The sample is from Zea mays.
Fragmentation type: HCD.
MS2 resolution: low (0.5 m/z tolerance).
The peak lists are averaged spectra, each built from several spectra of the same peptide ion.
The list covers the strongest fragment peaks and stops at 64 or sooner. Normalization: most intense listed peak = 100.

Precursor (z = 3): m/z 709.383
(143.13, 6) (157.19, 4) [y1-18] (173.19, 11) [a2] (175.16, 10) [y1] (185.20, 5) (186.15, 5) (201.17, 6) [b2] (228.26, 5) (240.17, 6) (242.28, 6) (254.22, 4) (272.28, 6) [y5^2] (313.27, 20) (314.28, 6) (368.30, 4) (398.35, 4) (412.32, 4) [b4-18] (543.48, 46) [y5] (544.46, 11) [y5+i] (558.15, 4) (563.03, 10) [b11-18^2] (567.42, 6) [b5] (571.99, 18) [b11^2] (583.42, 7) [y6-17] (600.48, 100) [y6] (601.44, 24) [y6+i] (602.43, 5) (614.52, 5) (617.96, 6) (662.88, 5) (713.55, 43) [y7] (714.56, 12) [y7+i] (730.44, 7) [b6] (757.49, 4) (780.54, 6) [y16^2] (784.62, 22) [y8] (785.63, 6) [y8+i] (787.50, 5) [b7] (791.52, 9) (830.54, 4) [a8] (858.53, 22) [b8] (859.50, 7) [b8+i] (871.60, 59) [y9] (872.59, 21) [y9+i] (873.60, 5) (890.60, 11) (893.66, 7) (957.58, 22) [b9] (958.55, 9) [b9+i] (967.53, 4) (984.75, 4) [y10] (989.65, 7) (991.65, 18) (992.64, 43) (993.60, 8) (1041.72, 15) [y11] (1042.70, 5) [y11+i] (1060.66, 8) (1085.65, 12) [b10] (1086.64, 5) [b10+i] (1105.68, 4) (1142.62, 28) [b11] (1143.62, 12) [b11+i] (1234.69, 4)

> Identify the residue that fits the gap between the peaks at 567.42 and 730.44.
Peak-to-peak difference 163.02; matches tyrosine (Y), residue mass 163.06.

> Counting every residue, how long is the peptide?
21 residues.

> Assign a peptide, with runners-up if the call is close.
1. SLTQHYGAVQGISALGPSAIR (99%)

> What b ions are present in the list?
b2, b5, b6, b7, b8, b9, b10 and b11.

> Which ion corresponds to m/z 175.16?
That's y1 at m/z 175.16, in other words the last residue (R), charge 1+.